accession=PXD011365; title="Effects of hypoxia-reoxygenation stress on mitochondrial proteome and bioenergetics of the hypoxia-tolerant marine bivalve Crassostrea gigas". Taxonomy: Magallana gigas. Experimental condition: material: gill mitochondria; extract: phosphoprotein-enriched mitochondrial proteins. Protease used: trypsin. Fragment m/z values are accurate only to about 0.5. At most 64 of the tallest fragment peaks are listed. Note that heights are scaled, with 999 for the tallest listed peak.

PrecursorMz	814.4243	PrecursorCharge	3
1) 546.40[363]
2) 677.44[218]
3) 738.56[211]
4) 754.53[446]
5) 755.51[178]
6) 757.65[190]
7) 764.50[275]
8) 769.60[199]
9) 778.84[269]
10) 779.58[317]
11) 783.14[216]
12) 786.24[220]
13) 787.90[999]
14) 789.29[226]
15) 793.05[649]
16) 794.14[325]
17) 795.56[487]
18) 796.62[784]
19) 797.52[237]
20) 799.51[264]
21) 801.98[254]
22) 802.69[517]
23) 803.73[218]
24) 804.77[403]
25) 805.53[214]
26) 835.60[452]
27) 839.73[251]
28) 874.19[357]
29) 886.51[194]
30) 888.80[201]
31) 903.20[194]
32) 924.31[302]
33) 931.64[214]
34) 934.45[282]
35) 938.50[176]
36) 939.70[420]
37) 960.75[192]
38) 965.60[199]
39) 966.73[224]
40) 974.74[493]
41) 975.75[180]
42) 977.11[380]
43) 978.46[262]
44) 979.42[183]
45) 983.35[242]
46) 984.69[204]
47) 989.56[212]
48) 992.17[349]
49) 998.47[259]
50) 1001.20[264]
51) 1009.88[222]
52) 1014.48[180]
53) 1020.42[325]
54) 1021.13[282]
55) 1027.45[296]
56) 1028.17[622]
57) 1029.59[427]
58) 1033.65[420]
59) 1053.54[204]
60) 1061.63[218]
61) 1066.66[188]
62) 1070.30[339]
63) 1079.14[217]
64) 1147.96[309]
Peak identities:
m/z 835.60: y8
m/z 754.53: b14++
m/z 1029.59: y19++
m/z 939.70: b18-H2O++
m/z 1033.65: b20++
m/z 977.11: b19++
m/z 546.40: y5
m/z 874.19: b17-H2O++
m/z 1147.96: b22++
m/z 934.45: y9
m/z 764.50: y7
m/z 1001.20: y18++
m/z 839.73: b16++
m/z 677.44: y6
m/z 1079.14: y20++
m/z 738.56: y14++
Candidate: ANVVGPWIENQLDAVASMGIQTK, 90%
Modified residues: none; Chemical formula: C107H173N29O34S; Explained intensity: 27%; Bond coverage: 12 of 22; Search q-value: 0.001; Protein match: Alpha-actinin, sarcomeric (CGI_10003110, K1RH58); Position in protein: 627-649; Taxon: Magallana gigas; Precursor neutral mass: 2440.251 Da; Stretches of unproven order: A1-V3, P6-E9, N10-A14, Q21-T22